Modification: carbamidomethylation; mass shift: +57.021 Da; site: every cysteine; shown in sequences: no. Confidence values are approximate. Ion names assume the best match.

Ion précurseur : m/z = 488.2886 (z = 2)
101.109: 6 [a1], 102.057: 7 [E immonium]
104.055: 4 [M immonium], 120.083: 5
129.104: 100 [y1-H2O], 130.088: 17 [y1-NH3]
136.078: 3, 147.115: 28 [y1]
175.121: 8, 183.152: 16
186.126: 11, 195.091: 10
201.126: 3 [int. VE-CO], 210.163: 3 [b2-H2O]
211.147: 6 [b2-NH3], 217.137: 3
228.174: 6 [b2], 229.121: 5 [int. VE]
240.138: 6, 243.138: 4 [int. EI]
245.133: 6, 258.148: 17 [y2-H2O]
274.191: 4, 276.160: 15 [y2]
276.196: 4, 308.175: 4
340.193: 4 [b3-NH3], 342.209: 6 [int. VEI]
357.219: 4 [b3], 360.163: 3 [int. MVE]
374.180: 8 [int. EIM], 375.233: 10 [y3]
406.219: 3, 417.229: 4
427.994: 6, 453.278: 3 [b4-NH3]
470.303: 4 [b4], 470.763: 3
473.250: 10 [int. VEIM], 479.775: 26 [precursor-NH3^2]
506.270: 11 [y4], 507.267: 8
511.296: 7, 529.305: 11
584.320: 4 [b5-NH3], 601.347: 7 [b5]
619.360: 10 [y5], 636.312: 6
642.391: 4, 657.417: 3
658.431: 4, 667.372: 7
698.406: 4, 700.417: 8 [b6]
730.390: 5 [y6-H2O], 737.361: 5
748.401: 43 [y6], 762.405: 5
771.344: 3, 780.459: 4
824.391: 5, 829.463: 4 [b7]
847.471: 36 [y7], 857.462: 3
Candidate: KVEIMVEK
ID confidence: 99%
Calculated monoisotopic mass: 974.5471 Da | Precursor error: +16.0 ppm | Cleavages seen: 7 of 7 | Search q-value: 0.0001 | Organism: Carnobacterium maltaromaticum
Probable co-eluting peptide: KLEGTISTETMQK (3+), giving y3 406.219, y4 507.267, b5 529.305, y5 636.312, b6 642.391, y6 737.361, y7 824.391

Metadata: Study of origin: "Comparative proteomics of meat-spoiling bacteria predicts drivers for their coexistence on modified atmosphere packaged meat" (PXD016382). Sample conditions: material: bacterial cells; medium: meat simulation medium; time: exponential growth phase. Proteins were cut into peptides with trypsin. Acquisition details: instrument Q Exactive HF-X, fragmentation HCD.